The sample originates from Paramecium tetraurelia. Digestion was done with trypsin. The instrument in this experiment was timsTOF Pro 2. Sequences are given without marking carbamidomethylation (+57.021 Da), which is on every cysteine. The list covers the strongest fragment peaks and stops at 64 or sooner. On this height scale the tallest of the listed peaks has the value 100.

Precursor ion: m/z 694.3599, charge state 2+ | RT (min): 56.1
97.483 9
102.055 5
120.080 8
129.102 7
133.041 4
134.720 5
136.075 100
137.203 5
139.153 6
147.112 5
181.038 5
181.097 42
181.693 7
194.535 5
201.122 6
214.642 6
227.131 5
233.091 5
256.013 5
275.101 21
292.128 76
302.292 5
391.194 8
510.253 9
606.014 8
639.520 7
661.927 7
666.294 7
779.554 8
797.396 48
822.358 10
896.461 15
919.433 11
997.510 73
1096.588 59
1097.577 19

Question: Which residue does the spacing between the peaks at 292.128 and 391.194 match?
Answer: The residue mass of valine (V) is 99.068, which matches the gap of 99.066.

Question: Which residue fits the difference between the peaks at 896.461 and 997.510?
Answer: The peaks are 101.049 apart, matching threonine (T) with residue mass 101.048.

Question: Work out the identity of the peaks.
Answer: 120.080 F immonium | 129.102 y1-H2O+ | 136.075 Y immonium | 147.112 y1+ | 201.122 internal VT | 275.101 b2-NH3+ | 292.128 b2+ | 391.194 b3+ | 510.253 y4+ | 797.396 y7+ | 896.461 y8+ | 997.510 y9+ | 1096.588 y10+

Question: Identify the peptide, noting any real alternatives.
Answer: YQVTVSSITFDK
Confidence: 99%

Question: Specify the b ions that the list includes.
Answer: b2 and b3.

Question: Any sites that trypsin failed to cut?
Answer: No site was missed.